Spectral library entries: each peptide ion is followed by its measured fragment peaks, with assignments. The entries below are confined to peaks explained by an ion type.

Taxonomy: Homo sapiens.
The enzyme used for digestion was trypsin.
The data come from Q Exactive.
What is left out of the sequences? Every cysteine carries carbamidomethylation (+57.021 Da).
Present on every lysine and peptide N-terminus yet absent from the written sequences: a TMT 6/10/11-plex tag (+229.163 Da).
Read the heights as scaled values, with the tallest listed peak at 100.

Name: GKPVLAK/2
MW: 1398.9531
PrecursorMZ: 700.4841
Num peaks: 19
230.170 100 whole tag
259.197 3 a1
287.192 8 b1
310.213 3 int PVL
376.276 13 y1
447.313 12 y2
554.388 2 int KPV
557.390 2 y6^2+
560.398 9 y3
616.457 30 a2
644.452 19 b2
667.474 1 int KPVL
741.505 2 b3
756.521 18 y5
812.578 14 a4
840.574 10 b4
925.664 4 a5
953.658 7 b5
1024.693 3 b6
Posterior probability: 0.99

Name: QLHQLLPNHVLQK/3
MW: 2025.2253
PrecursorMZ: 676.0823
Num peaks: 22
101.071 9 imm. Q
110.071 63 imm. H
230.170 100 whole tag
251.150 3 int LH
252.109 4 int NH
330.234 10 a1
349.162 7 int PNH
358.229 24 b1
376.276 42 y1
379.210 3 int LHQ
443.318 5 a2
471.314 27 b2
487.306 5 y2-17
504.335 8 y2
580.377 21 a3
608.373 30 b3
617.420 17 y3
708.439 8 a4
716.489 5 y4
736.431 41 b4
849.514 9 b5
962.608 3 b6
Posterior probability: 0.99